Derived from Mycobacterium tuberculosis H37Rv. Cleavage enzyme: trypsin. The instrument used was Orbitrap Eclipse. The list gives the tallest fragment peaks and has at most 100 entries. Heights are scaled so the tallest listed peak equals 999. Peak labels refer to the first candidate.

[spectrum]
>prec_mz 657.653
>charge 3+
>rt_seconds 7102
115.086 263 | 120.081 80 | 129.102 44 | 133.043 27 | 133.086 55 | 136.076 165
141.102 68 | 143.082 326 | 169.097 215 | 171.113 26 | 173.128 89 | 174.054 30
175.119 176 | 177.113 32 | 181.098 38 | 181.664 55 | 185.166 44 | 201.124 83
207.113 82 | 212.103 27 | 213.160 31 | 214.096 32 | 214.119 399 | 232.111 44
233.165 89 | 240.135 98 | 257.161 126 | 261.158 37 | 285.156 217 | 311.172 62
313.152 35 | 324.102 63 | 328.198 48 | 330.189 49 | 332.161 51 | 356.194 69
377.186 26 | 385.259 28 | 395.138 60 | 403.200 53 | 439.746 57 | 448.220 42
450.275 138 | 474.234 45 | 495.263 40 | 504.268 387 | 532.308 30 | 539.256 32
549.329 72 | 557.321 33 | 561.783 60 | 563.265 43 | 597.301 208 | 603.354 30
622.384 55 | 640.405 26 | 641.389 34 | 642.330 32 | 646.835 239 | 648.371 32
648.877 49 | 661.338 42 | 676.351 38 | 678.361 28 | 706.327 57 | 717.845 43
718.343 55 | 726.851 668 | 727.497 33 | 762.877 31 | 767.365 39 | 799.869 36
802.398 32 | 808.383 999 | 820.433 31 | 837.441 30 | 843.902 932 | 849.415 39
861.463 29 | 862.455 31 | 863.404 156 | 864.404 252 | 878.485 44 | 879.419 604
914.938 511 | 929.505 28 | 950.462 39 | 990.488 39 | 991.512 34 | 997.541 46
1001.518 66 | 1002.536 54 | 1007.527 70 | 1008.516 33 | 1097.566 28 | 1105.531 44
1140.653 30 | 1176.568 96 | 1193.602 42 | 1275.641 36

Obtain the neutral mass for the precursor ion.
1969.937 Da, where the mass equals 3 times (m/z − 1.00728).

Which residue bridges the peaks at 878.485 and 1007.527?
The difference is 129.042, which corresponds to glutamate (E), residue mass 129.043.

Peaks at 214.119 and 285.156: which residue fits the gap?
Gap of 71.037 observed, consistent with residue mass 71.037 for alanine (A).

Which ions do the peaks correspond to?
175.119 = y1 | 549.329 = y4 | 878.485 = y7 | 439.746 = y7++ | 1007.527 = y8 | 504.268 = y8++ | 561.783 = y9++ | 1193.602 = y10 | 597.301 = y10++ | 646.835 = y11++ | 726.851 = y12++ | 808.383 = y13++ | 843.902 = y14++ | 879.419 = y15++ | 914.938 = y16++ | 950.462 = y17++ | 143.082 = b2 | 214.119 = b3 | 285.156 = b4 | 356.194 = b5 | 661.338 = y5-NH3 | 861.463 = y7-NH3 | 495.263 = y8-H2O++ | 1105.531 = y9-NH3 | 1176.568 = y10-NH3 | 1275.641 = y11-NH3 | 717.845 = y12-H2O++ | 718.343 = y12-NH3++ | 799.869 = y13-NH3++ | 115.086 = a2 | 257.161 = a4 | 328.198 = a5 | 171.113 = VA internal | 173.128 = SI-CO internal | 201.124 = SI internal | 324.102 = YC[+57.0215] internal | 377.186 = AAAY internal | 395.138 = AYC[+57.0215] internal | 120.081 = imm. F | 133.043 = imm. C(cam) | 136.076 = imm. Y

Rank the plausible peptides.
AAAAAYC[+57.0215]VADESIEAFRR
Assignment confidence: confident, 99%

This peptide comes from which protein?
Possible conserved membrane or secreted protein (Rv2969c, O33272), residues 134 to 151.

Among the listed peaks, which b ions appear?
b2, b3, b4 and b5.

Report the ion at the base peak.
The ion at m/z 808.383 is y13++, corresponding to the last 13 residues (YCVADESIEAFRR), charge 2+.

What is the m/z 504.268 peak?
Peak at m/z 504.268, assigned y8++: the last 8 residues (ESIEAFRR), charge 2+.